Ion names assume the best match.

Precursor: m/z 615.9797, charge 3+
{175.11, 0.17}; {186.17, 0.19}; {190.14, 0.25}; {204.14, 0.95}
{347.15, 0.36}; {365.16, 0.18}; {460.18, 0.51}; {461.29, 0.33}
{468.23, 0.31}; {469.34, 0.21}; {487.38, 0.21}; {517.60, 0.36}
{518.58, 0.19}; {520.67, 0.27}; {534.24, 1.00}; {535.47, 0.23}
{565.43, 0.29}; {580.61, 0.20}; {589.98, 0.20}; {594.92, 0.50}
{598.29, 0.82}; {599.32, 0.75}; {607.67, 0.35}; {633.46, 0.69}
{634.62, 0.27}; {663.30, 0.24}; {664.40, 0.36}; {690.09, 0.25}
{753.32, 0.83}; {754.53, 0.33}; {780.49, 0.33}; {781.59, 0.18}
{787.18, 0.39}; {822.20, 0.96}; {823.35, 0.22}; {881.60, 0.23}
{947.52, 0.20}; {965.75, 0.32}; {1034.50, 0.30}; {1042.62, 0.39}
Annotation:
186.17: y2-H2O
204.14: y2
468.23: b3
534.24: y5
565.43: b4
607.67: b10^2
633.46: y6
634.62: y6 13C
690.09: y13^2
780.49: y7
781.59: y7 13C
787.18: y14^2
822.20: b14^2
881.60: y8
947.52: b8-H2O
Putative peptide: C[+57.0215]LH[+57.0215]PLASETFVSKDGK (0.55); else [+57.0215]-C[+57.0215]LHPLASETFVSKDGK (0.30)
Organism: Mus musculus

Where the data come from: The sample originates from Mus musculus. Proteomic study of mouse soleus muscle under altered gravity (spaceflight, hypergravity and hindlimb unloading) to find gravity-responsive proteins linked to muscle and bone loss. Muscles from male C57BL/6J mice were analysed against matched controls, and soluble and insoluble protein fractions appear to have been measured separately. Soleus muscle proteins, apparently split into soluble and insoluble fractions, tryptic digestion, LC-MS/MS data-dependent acquisition on LTQ Orbitrap Elite; Mascot search against UniProt, 1% FDR; label-free quantification in Progenesis. Conditions of this sample: strain: C57BL/6J; material: soleus muscle; treatment: spaceflight. Enzymatic digestion was performed using trypsin. The spectra were recorded on LTQ Orbitrap Elite. MS2 resolution: low (0.5 m/z tolerance).